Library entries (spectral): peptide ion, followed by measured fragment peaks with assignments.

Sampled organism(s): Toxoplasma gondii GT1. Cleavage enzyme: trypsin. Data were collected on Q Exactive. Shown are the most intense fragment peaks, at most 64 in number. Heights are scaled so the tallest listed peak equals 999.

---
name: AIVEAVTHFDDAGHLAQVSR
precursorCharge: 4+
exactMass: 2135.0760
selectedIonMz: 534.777
moz: [157.134,167.094,171.113,175.119,183.150,185.129,187.144,199.181,201.087,201.123,210.016,210.040,211.145,215.140,229.119,239.114,242.150,300.157,405.733,426.212,427.274,461.219,469.763,483.819,489.277,492.294,518.271,532.340,542.639,560.316,573.273,582.331,585.343,591.660,612.301,616.242,618.644,658.322,662.358,672.040,673.399,676.278,681.034,681.370,714.376,726.851,777.373,777.879,789.372,827.440,836.502,842.507,846.391,856.518,862.428,867.482,884.481,918.438,938.516,955.520,1053.543,1142.523,1168.571,1315.632]
height: [999,147,88,292,161,349,80,138,104,251,299,125,99,85,285,112,176,274,141,99,157,104,134,87,203,377,265,756,115,754,85,190,204,287,95,82,89,227,108,105,564,82,247,350,347,258,216,235,86,88,82,192,92,153,132,155,409,81,149,142,104,123,197,205]
ion: ["a2",null,"int(AV)","y1",null,"b2",null,null,"int(EA)","int(VT)",null,null,null,null,"int(VE)","int(TH)",null,"int(VEA)","y7^2",null,null,null,"y9^2",null,"y4",null,"y10-H2O^2",null,null,"y5",null,null,null,null,null,null,null,"y12^2",null,null,"y6",null,null,null,null,"y13^2","y14^2","y14^2 iso1",null,null,null,null,null,null,"y16^2","y8",null,"y17-NH3^2","y9",null,"y10",null,"y11","y12"]
Match probability: 99%

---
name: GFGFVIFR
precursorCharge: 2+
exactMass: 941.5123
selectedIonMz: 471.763
moz: [70.066,72.081,82.045,82.050,86.097,120.081,120.091,129.102,158.092,175.119,177.102,185.165,190.097,205.097,213.159,219.149,233.165,247.142,259.144,260.106,261.160,262.118,279.149,304.165,304.260,304.300,305.161,307.144,316.163,322.186,352.162,363.182,364.166,381.190,391.176,409.186,417.249,418.245,435.271,436.337,448.243,454.346,462.758,480.258,517.315,534.268,534.339,534.432,681.409,738.428]
height: [17,49,25,15,54,620,17,19,20,146,999,17,13,290,15,30,13,19,29,15,15,152,30,76,17,14,83,25,11,96,11,23,24,43,11,13,22,35,280,42,11,238,90,14,10,10,414,12,104,590]
ion: [null,"imm V",null,null,"imm L/I","imm F",null,null,"y1-NH3","y1","a2","int(VI-CO)",null,"b2","int(VI)","int(FV-CO)","int(IF-CO)","int(FV)",null,null,"int(IF)","b3",null,"int(GFV)",null,null,"y2-NH3",null,null,"y2","int(FGF)",null,null,"a4","b4-H2O","b4","int(GFVI)","y3-NH3","y3",null,null,null,"prec-H2O^2",null,"y4-NH3",null,"y4",null,"y5","y6"]
Match probability: 99%